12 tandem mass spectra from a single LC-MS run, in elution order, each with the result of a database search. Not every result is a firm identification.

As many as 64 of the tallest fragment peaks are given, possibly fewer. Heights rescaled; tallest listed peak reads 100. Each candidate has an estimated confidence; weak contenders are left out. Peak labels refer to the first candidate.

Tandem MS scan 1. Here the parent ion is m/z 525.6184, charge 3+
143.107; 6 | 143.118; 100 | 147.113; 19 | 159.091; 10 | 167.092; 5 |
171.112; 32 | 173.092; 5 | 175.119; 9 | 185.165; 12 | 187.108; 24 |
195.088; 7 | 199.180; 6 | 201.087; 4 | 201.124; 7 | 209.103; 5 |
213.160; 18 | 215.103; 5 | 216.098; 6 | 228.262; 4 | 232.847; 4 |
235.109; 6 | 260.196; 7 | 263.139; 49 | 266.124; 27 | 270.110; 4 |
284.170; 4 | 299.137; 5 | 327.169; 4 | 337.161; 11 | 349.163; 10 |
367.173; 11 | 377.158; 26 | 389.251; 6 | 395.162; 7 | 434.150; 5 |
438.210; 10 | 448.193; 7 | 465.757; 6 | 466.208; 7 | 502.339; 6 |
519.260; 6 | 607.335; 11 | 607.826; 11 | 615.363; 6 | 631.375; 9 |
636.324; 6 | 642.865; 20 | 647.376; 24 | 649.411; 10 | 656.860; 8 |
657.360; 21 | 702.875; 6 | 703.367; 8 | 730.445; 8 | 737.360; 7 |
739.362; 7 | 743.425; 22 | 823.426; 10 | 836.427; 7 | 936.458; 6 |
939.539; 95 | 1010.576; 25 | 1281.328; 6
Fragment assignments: 263.139 y2 +PF, 615.363 y5 +RPV, 743.425 y6 +Q, 939.539 y8 +PV, 1010.576 y9 +A, 702.875 y13 2+, 171.112 b2 +GL, 656.860 b13 2+, 143.118 a2, 167.092 internal GH-CO, 173.092 internal EA-CO, 195.088 internal GH, 201.087 internal EA, 209.103 internal HA, 266.124 internal AGH, 337.161 internal AGHA
Leading candidate: GLEAGHAPVQRPVPF
Match probability: 99%
Elemental formula: C72H111N21O19
Source protein: LD-carboxypeptidase (B9G79_09335, A0A1Z3N8F7)
Protein positions: 272-286
Measured neutral mass: 1573.833 Da
Stretches of unproven order: G1-L2, E3-H6, P8-V9, R11-V13, P14-F15

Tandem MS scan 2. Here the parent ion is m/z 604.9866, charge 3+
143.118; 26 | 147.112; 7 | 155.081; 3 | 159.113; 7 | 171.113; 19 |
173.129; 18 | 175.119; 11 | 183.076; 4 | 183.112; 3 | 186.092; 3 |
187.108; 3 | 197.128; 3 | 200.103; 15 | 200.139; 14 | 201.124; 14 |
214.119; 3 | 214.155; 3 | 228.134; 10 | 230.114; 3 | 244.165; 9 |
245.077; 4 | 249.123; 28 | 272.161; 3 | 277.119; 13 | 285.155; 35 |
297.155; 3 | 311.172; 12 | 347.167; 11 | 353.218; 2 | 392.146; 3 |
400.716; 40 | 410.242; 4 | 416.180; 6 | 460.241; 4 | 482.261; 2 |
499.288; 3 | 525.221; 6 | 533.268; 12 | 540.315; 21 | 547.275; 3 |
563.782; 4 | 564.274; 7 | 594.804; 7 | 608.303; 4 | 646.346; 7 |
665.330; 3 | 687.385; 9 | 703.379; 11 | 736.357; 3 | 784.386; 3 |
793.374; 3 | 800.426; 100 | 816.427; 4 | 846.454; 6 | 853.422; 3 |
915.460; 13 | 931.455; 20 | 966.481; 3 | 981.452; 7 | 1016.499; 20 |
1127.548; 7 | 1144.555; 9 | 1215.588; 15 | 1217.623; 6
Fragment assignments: 175.119 y1 +R, 347.167 y3 +GD, 533.268 y4 +K[Carboxymethyl], 646.346 y5 +I, 703.379 y6 +G, 800.426 y7 +P, 400.716 y7 2+, 915.460 y8 +D, 1016.499 y9 +T, 1144.555 y10 +Q, 1215.588 y11 +A, 608.303 y11 2+, 171.113 b2 +AV, 285.155 b3 +N, 499.288 b5 +LT, 563.782 y10-H2O 2+, 564.274 y10-NH3 2+, 482.261 b5-NH3, 143.118 a2, 155.081 internal PG, 173.129 internal TV-CO, 183.112 internal TV-H2O, 200.103 internal AQ, 200.139 internal NL-CO, 201.124 internal TV, 214.119 internal VN, 228.134 internal NL, 230.114 internal QT, 272.161 internal TVA, 416.180 internal AQTD
Leading candidate: AVNLTVAQTDPGIK[Carboxymethyl]GDR
Match probability: 75%
Measured neutral mass: 1811.938 Da

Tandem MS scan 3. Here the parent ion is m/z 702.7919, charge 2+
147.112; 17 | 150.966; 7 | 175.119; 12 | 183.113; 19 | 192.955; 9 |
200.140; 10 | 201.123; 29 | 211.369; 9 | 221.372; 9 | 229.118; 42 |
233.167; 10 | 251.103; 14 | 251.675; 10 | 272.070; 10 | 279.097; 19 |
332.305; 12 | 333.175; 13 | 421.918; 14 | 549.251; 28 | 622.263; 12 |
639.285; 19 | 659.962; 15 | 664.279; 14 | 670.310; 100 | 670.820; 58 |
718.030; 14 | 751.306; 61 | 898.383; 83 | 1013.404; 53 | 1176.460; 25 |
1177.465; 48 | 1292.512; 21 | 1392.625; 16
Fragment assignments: 147.112 y1 +K, 333.175 y3 +AD, 549.251 y5 +SE, 664.279 y6 +N[Deamidated], 751.306 y7 +S, 898.383 y8 +F, 1013.404 y9 +D, 1176.460 y10 +Y, 229.118 b2 +LD, 201.123 a2, 251.103 internal DY-CO, 279.097 internal DY
Leading candidate: LDYDFSN[Deamidated]SEADK
Match probability: 99%
Elemental formula: C60H85N13O26
Source protein: Outer membrane protein beta-barrel domain-containing protein (B9G79_15060, A0A1Z3NBE9)
Protein positions: 251-262
Measured neutral mass: 1403.569 Da
Stretches of unproven order: L1-D2, S8-E9, A10-D11

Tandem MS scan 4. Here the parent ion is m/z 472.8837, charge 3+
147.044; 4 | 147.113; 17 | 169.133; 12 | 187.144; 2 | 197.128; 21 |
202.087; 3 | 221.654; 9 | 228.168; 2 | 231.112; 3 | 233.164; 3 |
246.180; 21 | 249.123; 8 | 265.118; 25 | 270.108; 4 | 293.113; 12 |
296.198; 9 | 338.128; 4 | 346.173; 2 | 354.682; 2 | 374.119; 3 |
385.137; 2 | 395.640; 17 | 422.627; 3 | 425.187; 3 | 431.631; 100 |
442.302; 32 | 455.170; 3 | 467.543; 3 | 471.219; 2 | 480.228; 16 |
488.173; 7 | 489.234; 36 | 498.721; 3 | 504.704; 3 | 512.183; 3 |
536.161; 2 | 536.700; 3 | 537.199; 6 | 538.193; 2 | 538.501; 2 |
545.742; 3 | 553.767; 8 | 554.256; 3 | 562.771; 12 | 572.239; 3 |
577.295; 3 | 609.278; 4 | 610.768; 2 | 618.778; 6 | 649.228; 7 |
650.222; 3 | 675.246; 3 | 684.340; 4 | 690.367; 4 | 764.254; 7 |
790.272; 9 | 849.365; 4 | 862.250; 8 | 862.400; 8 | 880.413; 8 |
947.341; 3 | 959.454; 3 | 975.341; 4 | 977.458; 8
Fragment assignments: 147.113 y1 +K, 246.180 y2 +V, 442.302 y4 +PV, 221.654 y4 2+, 354.682 y6 2+ +D[Cation:Ca]I, 880.413 y8 +GD, 977.458 y9 +P, 489.234 y9 2+, 562.771 y10 2+ +F, 293.113 b2 +YE, 862.250 b7, 975.341 b8 +I, 228.168 y2-H2O, 346.173 y6-NH3 2+, 862.400 y8-H2O, 959.454 y9-H2O, 480.228 y9-H2O 2+, 553.767 y10-H2O 2+, 554.256 y10-NH3 2+, 618.778 y11-NH3 2+, 265.118 a2, 947.341 a8, 169.133 internal PV-CO, 197.128 internal PV, 270.108 internal PGD, 296.198 internal PVV
Leading candidate: YEFPGDDIPVVK with a calcium ion in place of two protons (+37.947 Da); the site is not settled
Match probability: 90%
Source protein: Elongation factor Tu (tuf, Q6MJ00)
Protein positions: 161-172
Measured neutral mass: 1415.629 Da

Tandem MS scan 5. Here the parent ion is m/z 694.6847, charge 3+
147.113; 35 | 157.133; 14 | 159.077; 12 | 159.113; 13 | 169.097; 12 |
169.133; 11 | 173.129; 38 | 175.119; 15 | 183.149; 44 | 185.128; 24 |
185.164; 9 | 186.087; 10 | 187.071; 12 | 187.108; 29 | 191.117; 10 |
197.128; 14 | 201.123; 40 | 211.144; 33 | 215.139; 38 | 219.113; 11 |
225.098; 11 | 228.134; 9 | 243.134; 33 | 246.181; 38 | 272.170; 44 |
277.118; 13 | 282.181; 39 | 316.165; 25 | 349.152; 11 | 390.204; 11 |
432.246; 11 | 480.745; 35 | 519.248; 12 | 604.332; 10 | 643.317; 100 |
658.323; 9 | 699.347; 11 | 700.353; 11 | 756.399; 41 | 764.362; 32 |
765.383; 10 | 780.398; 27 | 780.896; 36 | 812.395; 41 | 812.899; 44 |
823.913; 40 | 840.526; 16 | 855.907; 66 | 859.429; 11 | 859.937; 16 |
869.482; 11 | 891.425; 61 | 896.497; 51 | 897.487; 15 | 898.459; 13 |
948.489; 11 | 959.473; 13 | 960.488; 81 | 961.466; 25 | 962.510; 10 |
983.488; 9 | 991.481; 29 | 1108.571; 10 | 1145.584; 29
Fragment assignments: 147.113 y1 +K, 246.181 y2 +V, 432.246 y4 +GE, 699.347 y11 2+, 812.395 y13 2+ +PE, 855.907 y14 2+ +S, 891.425 y15 2+ +A, 991.481 y17 2+ +SL, 187.108 b2 +VS, 780.398 y13-CH4SO 2+, 823.913 y14-CH4SO 2+, 859.429 y15-CH4SO 2+, 169.097 b2-H2O, 282.181 b3-H2O, 159.113 a2, 780.896 y13-CH4SO 2+ isotope, 812.899 y13 2+ isotope, 859.937 y15-CH4SO 2+ isotope
Leading candidate: VSLASPEM[Oxidation]IREWSFGEVK isolated at M+1
Match probability: 90%
Other candidates: VSLASPEMIREW[Oxidation]SFGEVK isolated at M+1 (10%)
Positional isomers that this scan does not fully resolve.
Elemental formula: C93H145N23O29S
Source protein: DNA-directed RNA polymerase subunit beta' (rpoC, Q6MJ10)
Protein positions: 22-39
Measured neutral mass: 2081.032 Da (M+1 peak)
Stretches of unproven order: P6-E7, M8-F14, G15-E16

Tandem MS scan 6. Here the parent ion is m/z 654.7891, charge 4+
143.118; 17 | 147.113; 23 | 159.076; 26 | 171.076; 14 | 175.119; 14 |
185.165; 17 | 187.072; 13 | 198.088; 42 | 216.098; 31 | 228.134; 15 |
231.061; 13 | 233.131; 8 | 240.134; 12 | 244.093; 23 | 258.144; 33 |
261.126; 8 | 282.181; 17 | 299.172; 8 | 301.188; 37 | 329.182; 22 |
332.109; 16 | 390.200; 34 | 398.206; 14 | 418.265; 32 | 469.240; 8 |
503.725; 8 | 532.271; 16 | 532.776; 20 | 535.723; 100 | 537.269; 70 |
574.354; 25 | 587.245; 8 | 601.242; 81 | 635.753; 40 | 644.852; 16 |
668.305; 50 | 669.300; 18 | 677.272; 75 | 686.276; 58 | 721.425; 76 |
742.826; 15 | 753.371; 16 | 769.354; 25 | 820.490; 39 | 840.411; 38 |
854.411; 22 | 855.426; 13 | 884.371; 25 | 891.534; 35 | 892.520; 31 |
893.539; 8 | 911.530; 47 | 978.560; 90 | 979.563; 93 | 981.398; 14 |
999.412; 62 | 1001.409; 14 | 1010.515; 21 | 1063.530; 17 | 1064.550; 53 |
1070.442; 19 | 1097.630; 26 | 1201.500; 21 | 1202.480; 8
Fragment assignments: 147.113 y1 +K, 390.200 y3 +NE, 537.269 y4 +F, 668.305 y5 +M, 769.354 y6 +T, 884.371 y7 +D, 999.412 y8 +D, 187.072 b2 +DA, 244.093 b3 +G, 1070.442 b9, 535.723 b9 2+, 601.242 b10 2+ +M, 258.144 y2-H2O, 981.398 y8-H2O, 635.753 b11-H2O 2+, 686.276 b12-H2O 2+, 742.826 b13-H2O 2+, 159.076 a2, 216.098 a3, 332.109 internal DDT
Leading candidate: DAGIHHM[Oxidation]YEMSTLIDDTMFNEK isolated at M+2
Match probability: 95%
Elemental formula: C111H168N28O39S3
Source protein: Citrate synthase (B9G79_15575, A0A1Z3NBN3)
Protein positions: 288-309
Measured neutral mass: 2615.127 Da (M+2 peak)
Stretches of unproven order: D1-A2, I4-E9, S11-I14, N20-E21

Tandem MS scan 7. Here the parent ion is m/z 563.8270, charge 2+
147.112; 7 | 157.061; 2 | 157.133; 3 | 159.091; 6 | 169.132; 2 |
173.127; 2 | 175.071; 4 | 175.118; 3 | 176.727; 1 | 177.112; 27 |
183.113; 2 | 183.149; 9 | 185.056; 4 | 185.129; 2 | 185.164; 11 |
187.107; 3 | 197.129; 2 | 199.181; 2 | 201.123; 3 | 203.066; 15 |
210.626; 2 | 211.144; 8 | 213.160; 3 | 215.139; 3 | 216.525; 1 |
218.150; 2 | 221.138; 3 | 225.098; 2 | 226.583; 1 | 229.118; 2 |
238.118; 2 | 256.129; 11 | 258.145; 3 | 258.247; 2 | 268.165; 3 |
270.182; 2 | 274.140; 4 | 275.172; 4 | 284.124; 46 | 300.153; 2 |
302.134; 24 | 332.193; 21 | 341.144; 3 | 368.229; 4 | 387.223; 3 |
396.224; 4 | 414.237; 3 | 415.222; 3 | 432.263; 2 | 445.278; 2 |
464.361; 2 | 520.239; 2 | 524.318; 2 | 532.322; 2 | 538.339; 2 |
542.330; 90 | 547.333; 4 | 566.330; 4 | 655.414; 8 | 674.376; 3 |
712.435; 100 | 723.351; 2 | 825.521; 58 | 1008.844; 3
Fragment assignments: 147.112 y1 +K, 218.150 y2 +A, 275.172 y3 +G, 332.193 y4 +G, 445.278 y5 +L, 542.330 y6 +P, 655.414 y7 +L, 712.435 y8 +G, 825.521 y9 +L, 203.066 b2 +N[Deamidated]S, 302.134 b3 +V, 415.222 b4 +L, 201.123 y2-NH3, 258.145 y3-NH3, 185.056 b2-H2O, 284.124 b3-H2O, 175.071 a2, 274.140 a3, 387.223 a4, 183.149 internal LP-CO, 185.164 internal VL-CO, 187.107 internal SV, 211.144 internal LP, 213.160 internal VL, 268.165 internal GLP, 270.182 internal VLG, 396.224 internal PLGGA
Leading candidate: N[Deamidated]SVLGLPLGGAK
Match probability: 99%
Elemental formula: C50H87N13O16
Measured neutral mass: 1125.639 Da
Stretches of unproven order: N1-S2

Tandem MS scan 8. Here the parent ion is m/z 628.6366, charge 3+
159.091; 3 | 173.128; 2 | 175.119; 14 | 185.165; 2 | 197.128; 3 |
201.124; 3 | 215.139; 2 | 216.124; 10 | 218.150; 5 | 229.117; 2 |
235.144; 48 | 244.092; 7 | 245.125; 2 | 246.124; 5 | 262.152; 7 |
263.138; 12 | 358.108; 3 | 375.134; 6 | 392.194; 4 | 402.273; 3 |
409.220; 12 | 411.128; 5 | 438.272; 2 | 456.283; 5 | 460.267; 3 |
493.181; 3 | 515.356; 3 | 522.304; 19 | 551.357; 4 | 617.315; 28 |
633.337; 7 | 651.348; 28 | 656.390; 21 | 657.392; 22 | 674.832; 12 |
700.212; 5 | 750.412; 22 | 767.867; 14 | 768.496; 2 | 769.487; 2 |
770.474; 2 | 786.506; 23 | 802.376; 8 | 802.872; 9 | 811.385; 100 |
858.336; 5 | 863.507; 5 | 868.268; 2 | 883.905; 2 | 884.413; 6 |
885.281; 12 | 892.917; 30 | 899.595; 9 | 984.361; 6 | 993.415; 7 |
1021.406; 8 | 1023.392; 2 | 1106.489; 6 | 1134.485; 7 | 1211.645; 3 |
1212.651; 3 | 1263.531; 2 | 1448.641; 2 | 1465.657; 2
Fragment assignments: 175.119 y1 +R, 262.152 y2 +S, 409.220 y3 +F, 522.304 y4 +I, 651.348 y5 +E, 750.412 y6 +V, 863.507 y7 +L, 1211.645 y10 +GQY, 674.832 y11 2+ +D[Cation:Na], 767.867 y12 2+ +W, 811.385 y13 2+ +S, 892.917 y14 2+ +Y, 263.138 b2 +VY, 858.336 b7, 1021.406 b8 +Y, 1134.485 b9 +L, 392.194 y3-NH3, 633.337 y5-H2O, 802.376 y13-H2O 2+, 802.872 y13-NH3 2+, 883.905 y14-H2O 2+, 884.413 y14-NH3 2+, 235.144 a2, 993.415 a8, 1106.489 a9, 201.124 internal VE-CO, 229.117 internal VE, 411.128 internal SWD[Cation:Na], 159.091 imm(W), 1212.651 y10 isotope
Leading candidate: VYSWDGQYLVEIFSR and a sodium ion in place of a proton (+21.982 Da), position not fixed by the fragments
Match probability: 90%
Measured neutral mass: 1882.888 Da

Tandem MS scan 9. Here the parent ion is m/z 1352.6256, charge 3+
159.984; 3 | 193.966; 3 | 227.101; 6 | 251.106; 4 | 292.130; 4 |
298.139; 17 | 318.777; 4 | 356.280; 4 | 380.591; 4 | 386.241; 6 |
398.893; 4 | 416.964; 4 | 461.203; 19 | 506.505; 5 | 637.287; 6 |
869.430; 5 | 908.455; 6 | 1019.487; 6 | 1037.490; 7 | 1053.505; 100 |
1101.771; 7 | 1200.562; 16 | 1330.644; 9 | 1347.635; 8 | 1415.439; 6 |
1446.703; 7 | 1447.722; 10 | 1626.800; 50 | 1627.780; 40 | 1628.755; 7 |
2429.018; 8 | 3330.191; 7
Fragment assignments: 869.430 y7, 1053.505 y9 +PS, 1626.800 y14, 908.455 b8, 1037.490 b9 +E, 1200.562 b10 +Y, 1347.635 b11 +F, 1446.703 b12 +V, 1019.487 b9-H2O, 227.101 internal PE, 292.130 internal YQ, 298.139 internal PEA, 461.203 internal PEAY
Leading candidate: ELFPHNAVEYFVSYYDYYQPEAYIPSTDTYIEK isolated at M+1
Match probability: 90%
Elemental formula: C193H260N38O59
Source protein: UvrABC system protein B (uvrB, A0A150WD95)
Protein positions: 83-115
Measured neutral mass: 4054.855 Da (M+1 peak)
Stretches of unproven order: E1-V8, S13-Q19, P20-I24, P25-S26, T27-K33

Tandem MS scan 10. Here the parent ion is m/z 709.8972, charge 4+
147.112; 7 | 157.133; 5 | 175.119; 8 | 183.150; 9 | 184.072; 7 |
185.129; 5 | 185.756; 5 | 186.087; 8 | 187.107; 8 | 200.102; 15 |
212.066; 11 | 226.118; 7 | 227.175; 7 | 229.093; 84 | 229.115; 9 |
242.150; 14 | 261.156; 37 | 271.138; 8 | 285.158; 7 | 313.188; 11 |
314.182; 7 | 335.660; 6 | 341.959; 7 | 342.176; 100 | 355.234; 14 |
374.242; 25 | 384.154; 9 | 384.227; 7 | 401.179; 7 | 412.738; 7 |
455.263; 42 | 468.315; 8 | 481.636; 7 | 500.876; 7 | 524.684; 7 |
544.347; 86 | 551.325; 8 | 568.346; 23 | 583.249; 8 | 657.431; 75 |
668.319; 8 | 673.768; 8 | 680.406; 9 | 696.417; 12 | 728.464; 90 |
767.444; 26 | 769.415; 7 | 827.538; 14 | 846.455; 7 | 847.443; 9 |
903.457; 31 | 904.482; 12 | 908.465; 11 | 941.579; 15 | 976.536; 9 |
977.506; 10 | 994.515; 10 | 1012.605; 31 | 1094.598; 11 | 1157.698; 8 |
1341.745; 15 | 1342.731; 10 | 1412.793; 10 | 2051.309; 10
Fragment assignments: 147.112 y1 +K, 261.156 y2 +N, 374.242 y3 +L, 544.347 y5 +GL, 657.431 y6 +L, 728.464 y7 +A, 827.538 y8 +V, 941.579 y9 +N, 1012.605 y10 +A, 1341.745 y13 +NSQ, 1412.793 y14 +A, 229.093 b2 +NN, 342.176 b3 +I, 455.263 b4 +L, 568.346 b5 +L, 767.444 b7 +QA, 212.066 b2-NH3, 551.325 b5-NH3, 1094.598 b11-NH3, 314.182 a3, 157.133 internal LA-CO, 185.129 internal LA, 186.087 internal AN, 187.107 internal SV, 200.102 internal QA, 227.175 internal IL, 242.150 internal LQ, 271.138 internal AQA, 285.158 internal ANV, 313.188 internal LQA, 355.234 internal LLQ, 384.227 internal LAQA, 401.179 internal QANS
Leading candidate: NNILLQAGTSVLAQANSQANVALGLLNK isolated at M+1
Match probability: 95%
Elemental formula: C122H211N37O40
Source protein: Flagellin (fliC3, Q6H8R4)
Protein positions: 251-278
Measured neutral mass: 2835.560 Da (M+1 peak)
Stretches of unproven order: Q6-A7, G8-Q14, N16-Q18, G24-L25

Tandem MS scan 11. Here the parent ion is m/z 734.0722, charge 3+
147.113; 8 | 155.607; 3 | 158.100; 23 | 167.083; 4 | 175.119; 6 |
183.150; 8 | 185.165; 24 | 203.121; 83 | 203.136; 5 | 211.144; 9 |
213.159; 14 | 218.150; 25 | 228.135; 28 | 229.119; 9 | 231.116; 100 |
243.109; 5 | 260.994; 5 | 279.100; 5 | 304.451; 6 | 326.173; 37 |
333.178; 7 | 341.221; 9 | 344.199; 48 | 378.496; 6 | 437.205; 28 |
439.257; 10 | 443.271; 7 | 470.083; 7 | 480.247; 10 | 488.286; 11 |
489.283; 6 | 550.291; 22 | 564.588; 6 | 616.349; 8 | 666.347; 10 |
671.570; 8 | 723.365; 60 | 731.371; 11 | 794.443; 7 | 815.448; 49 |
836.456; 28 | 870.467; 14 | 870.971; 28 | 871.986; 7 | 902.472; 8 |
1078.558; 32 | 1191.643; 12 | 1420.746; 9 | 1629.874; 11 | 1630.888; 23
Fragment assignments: 147.113 y1 +K, 218.150 y2 +A, 333.178 y3 +D, 480.247 y4 +F, 666.347 y5 +K[Carboxymethyl], 723.365 y6 +G, 836.456 y7 +I, 1078.558 y9 +NQ, 1191.643 y10 +L, 1629.874 y14, 815.448 y14 2+, 231.116 b2 +MV, 344.199 b3 +I, 443.271 b4 +V, 870.467 y15-H2O 2+, 870.971 y15-NH3 2+, 203.121 a2, 183.150 internal PL-CO, 185.165 internal VI-CO, 211.144 internal PL, 213.159 internal VI, 228.135 internal VQ, 229.119 internal LD, 243.109 internal NQ, 326.173 internal PLD, 341.221 internal IVQ, 439.257 internal PLDL
Leading candidate: MVIVQPLDLLNQIGK[Carboxymethyl]FDAK
Match probability: 75%
Measured neutral mass: 2199.195 Da

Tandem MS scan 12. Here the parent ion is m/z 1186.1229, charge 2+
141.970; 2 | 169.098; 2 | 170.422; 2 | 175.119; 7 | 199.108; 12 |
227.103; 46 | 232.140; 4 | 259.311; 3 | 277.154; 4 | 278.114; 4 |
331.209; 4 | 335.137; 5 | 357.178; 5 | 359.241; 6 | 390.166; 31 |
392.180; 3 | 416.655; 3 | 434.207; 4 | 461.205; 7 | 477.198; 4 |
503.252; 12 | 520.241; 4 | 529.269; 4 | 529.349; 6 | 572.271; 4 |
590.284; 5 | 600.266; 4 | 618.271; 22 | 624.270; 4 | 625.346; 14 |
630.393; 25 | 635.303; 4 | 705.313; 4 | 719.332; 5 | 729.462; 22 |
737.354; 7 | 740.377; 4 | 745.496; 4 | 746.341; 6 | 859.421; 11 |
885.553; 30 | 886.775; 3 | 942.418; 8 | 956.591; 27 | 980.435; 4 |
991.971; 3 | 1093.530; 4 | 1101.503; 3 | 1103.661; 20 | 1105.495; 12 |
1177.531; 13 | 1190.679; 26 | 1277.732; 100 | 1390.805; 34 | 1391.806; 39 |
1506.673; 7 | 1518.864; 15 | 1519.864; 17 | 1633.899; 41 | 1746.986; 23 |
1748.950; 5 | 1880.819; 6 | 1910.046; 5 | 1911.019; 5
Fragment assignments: 175.119 y1 +R, 359.241 y3 +AL, 529.349 y5 +GL, 630.393 y6 +T, 729.462 y7 +V, 885.553 y9 +GV, 956.591 y10 +A, 1103.661 y11 +F, 1190.679 y12 +S, 1277.732 y13 +S, 1390.805 y14 +I, 1518.864 y15 +Q, 1633.899 y16 +D, 1746.986 y17 +L, 1910.046 y18 +Y, 461.205 b4, 624.270 b5 +Y, 737.354 b6 +L, 980.435 b8 +DQ, 1093.530 b9 +I, 719.332 b6-H2O, 199.108 internal PE-CO, 227.103 internal PE, 277.154 internal YL, 357.178 internal LDQ, 390.166 internal PEY, 392.180 internal YLD, 477.198 internal SPEY, 503.252 internal PEYL, 520.241 internal YLDQ, 746.341 internal PEYLDQ, 1391.806 y14 isotope, 1519.864 y15 isotope
Leading candidate: FSPEYLDQISSFAGVVTGLALR isolated at M+1
Match probability: 99%
Elemental formula: C109H168N26O33
Source protein: Fimbrial assembly protein (B9G79_14200, A0A1Z3NB14)
Protein positions: 324-345
Measured neutral mass: 2370.231 Da (M+1 peak)
Stretches of unproven order: F1-E4, G14-V15, G18-L19, A20-L21

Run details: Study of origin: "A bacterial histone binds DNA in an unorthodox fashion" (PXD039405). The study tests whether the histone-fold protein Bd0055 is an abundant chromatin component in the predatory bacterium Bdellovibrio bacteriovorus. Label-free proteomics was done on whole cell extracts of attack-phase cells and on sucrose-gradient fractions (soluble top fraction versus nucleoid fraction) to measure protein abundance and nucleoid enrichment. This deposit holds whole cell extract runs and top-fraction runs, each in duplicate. Conditions of this sample: organism: Bdellovibrio bacteriovorus; material: cells; extract: whole cell extract; method: Q Exactive, HCD, 120 min gradient. For digestion, trypsin was used. Peptides were fragmented with HCD.